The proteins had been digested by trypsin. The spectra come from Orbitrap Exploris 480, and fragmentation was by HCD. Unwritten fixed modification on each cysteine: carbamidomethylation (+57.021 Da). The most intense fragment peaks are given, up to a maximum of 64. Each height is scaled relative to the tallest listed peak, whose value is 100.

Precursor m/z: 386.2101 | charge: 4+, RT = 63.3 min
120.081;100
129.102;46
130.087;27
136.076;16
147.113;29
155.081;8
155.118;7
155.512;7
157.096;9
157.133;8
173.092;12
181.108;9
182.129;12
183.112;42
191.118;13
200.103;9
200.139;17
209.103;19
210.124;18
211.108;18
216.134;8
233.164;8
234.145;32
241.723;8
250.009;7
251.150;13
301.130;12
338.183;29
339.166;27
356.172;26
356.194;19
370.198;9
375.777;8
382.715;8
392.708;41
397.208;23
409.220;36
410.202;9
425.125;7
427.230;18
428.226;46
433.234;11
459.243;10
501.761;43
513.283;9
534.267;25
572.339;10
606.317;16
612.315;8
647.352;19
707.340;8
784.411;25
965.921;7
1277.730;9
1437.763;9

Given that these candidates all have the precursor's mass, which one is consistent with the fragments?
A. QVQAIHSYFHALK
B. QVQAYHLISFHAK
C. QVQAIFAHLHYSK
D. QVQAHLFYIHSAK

C, peptide QVQAIFAHLHYSK.

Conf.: 0.99
Peaks accounted for: 120.08 = immonium F; 129.10 = y1-H2O; 130.09 = y1-NH3; 136.08 = immonium Y; 147.11 = y1; 181.11 = AH-CO internal; 200.10 = QA internal; 200.14 = a2; 209.10 = AH internal; 210.12 = b2-H2O; 211.11 = b2-NH3; 216.13 = y2-H2O; 234.15 = y2; 251.15 = HL internal; 301.13 = HY internal; 338.18 = b3-H2O; 339.17 = b3-NH3; 356.17 = FAH internal; 356.19 = b3; 392.71 = y6^2+; 397.21 = y3; 409.22 = b4-H2O; 410.20 = b4-NH3; 427.23 = b4; 428.23 = y7^2+; 459.24 = AHLH internal; 501.76 = y8^2+; 534.27 = y4; 647.35 = y5; 784.41 = y6